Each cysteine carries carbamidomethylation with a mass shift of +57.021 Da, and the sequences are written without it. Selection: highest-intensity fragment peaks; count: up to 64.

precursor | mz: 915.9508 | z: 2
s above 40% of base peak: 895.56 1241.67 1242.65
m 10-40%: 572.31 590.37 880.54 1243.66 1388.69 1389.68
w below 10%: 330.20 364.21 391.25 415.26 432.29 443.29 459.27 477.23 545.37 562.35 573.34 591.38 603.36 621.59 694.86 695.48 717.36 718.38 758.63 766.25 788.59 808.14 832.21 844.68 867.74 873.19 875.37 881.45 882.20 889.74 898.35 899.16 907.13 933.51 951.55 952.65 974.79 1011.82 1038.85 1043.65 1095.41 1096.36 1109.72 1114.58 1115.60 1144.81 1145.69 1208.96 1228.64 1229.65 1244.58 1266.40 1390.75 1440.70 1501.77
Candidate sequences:
  TDLLFPTYYNPDPFK, probability 99%
Modified residues: none
Explained intensity: 70%
Bonds covered: 9 of 14
Order not shown by the fragments: T1-D2, P6-T7, P11-D12, P13-K15
Peak annotations: y3 (391.25); y5 (603.36); y6 (717.36); y7 (880.54); y8 (1043.65); y10 (1241.67); y11 (1388.69); y11++ (694.86); y12 (1501.77); y13++ (808.14); b3 (330.20); b4 (443.29); b5 (590.37); b7 (788.59); b8 (951.55); b9 (1114.58); b10 (1228.64); b12 (1440.70); b5-H2O (572.31); b8-H2O (933.51); a4 (415.26); a5 (562.35); prec-H2O++ (907.13); b5-H2O isotope (573.34); b5 isotope (591.38); y6 isotope (718.38); y7 isotope (881.45); b8 isotope (952.65); b9 isotope (1115.60); b10 isotope (1229.65); y10 isotope (1242.65); y11 isotope (1389.68)

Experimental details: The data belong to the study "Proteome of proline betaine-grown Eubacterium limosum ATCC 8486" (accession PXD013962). Derived from Eubacterium limosum. The study asks which enzymes let the human gut acetogen Eubacterium limosum demethylate proline betaine to N-methyl proline. Cells grown on defined medium with proline betaine were profiled by proteomics, and the proteomes were compared with lactate-grown cells to find the proline betaine:tetrahydrofolate methyltransferase system. Sample details: strain: ATCC 8486; material: cells; medium: defined medium with 50 mM proline betaine; treatment: growth substrate proline betaine. The enzyme used for digestion was trypsin. Spectrometer: Orbitrap Fusion. Expect fragment mass errors of up to 0.5 m/z.